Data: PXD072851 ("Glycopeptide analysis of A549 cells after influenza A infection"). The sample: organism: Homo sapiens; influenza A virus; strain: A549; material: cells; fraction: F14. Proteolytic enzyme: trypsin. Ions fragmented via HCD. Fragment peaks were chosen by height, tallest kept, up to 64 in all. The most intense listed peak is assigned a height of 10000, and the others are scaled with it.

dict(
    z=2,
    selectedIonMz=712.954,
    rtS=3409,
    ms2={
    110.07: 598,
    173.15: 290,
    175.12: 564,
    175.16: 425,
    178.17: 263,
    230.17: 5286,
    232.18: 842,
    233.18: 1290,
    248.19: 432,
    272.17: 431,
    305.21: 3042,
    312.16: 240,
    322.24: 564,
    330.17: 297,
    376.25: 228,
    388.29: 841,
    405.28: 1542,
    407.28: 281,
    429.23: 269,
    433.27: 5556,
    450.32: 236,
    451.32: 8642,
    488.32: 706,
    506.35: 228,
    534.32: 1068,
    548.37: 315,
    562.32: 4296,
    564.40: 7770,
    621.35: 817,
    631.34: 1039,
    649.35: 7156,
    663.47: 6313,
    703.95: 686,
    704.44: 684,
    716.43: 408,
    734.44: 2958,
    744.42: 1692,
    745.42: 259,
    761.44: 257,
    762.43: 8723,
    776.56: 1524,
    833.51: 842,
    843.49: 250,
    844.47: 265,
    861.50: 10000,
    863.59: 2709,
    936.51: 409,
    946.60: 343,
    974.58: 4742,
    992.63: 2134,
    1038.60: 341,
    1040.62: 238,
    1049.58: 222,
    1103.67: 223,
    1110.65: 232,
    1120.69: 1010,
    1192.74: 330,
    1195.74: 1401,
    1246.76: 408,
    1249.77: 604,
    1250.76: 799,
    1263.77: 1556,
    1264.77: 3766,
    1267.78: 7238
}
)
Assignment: [+304.2071]-QESIVLK[+304.2071] (99%)
Modified residues: a TMTpro tag on the N-terminus and a TMTpro tag on K7 | Calculated monoisotopic mass: 1423.8896 Da | Share of listed intensity explained: 72% | Bond coverage: 6 of 6 | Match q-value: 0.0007 | Source protein: SWI/SNF-related matrix-associated actin-dependent regulator of chromatin subfamily A containing DEAD/H box 1 (SMARCAD1, Q9H4L7) | Order not fixed by the main ion series: none
Fragment annotation:
ion	m/z
whole tag	305.21
int(ESI-H2O)	312.16
int(ESI)	330.17
a1	405.28
int(ESIV)	429.23
b1	433.27
y1	451.32
a2	534.32
b2	562.32
y2	564.40
a3	621.35
b3-H2O	631.34
b3	649.35
y3	663.47
precursor-H2O^2	703.95
precursor-NH3^2	704.44
a4	734.44
b4-H2O	744.42
b4	762.43
y4	776.56
a5	833.51
b5-H2O	843.49
b5-NH3	844.47
b5	861.50
y5	863.59
a6	946.60
b6	974.58
y6	992.63